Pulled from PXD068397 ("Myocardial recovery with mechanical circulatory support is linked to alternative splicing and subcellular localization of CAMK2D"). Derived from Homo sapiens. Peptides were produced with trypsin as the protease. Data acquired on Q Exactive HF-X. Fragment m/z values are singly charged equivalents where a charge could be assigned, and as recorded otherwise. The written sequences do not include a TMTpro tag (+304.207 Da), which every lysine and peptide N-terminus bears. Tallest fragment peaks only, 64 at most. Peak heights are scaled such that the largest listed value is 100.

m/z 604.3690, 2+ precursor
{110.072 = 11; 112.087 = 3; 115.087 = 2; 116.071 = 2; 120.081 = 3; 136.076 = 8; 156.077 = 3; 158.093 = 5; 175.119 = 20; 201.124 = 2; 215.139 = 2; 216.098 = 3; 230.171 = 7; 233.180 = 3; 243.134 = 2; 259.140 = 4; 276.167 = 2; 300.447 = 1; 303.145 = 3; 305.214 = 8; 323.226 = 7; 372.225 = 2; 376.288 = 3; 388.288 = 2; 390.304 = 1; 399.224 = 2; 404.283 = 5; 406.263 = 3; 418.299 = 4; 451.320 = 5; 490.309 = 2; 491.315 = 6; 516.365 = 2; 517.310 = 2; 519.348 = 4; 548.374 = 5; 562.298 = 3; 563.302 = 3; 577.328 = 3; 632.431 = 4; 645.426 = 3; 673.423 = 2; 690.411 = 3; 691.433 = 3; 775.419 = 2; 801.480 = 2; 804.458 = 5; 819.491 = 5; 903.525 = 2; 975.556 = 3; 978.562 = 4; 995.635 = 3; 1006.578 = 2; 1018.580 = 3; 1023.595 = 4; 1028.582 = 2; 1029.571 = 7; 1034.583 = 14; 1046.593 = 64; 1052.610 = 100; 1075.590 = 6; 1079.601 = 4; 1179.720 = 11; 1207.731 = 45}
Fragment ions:
y1 175.119
y2 276.167
y4 517.310
y7 804.458
b1 404.283
b2 491.315
b4 691.433
b5 819.491
y1-NH3 158.093
y2-NH3 259.140
y3-NH3 372.225
b4-H2O 673.423
b5-H2O 801.480
a1 376.288
p 1207.731
immonium R-NH3 112.087
intact tag 305.214
Suggested sequence: VSISQLTR (0.90)
Modified residues: only the fixed ones
Formula: C46[13C]7H95N13[15N]2O16
Intensity explained: 26%
Bond coverage: 6 of 7
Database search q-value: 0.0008